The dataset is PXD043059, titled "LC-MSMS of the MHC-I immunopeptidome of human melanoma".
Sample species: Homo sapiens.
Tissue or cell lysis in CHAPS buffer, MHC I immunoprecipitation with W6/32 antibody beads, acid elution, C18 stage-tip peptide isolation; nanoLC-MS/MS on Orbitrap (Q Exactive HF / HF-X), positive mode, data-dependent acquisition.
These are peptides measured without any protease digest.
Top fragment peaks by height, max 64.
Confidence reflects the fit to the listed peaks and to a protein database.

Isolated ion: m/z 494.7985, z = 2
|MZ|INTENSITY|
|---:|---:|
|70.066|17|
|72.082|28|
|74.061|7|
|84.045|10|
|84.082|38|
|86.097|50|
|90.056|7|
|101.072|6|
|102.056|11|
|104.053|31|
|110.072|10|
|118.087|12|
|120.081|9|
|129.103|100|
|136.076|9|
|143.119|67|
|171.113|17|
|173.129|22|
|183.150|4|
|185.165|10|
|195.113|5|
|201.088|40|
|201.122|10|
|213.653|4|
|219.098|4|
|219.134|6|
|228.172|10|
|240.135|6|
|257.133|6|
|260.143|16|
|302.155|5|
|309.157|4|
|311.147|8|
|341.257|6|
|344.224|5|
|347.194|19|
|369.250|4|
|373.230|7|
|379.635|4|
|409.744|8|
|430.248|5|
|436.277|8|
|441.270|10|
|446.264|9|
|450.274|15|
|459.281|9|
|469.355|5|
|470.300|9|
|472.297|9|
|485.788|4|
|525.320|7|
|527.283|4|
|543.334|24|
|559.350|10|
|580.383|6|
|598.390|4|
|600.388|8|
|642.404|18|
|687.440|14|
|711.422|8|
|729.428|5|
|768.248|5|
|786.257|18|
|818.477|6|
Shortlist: {"GLMKIVKEA": 0.99}
Modified residues: none
Molecular formula: C44H81N11O12S
Monoisotopic mass: 987.5787 Da
Share of listed intensity explained: 61%
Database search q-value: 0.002
Protein: Thymocyte nuclear protein 1 (THYN1, Q9P016)
Residues: 125-133
Species: Homo sapiens
Neutral mass: 987.582 Da
Residues the ladder does not order: G1-L2
Annotation:
72.082  immonium V
84.045  immonium E-H2O
84.082  immonium K-NH3
86.097  immonium L/I
90.056  y1
102.056  immonium E
104.053  immonium M
143.119  a2
171.113  b2
201.088  y2-H2O
219.098  y2
228.172  internal-VK
260.143  internal-MK
302.155  b3
341.257  internal-KIV
344.224  y6(2+)
347.194  y3
373.230  internal-LMK
409.744  y7(2+)
430.248  b4
441.270  b8-H2O(2+)
446.264  y4
450.274  b8(2+)
469.355  internal-KIVK
470.300  internal-IVKE
472.297  internal-MKIV
485.788  prec-H2O(2+)
525.320  b5-H2O
543.334  b5
559.350  y5
642.404  b6
687.440  y6
818.477  y7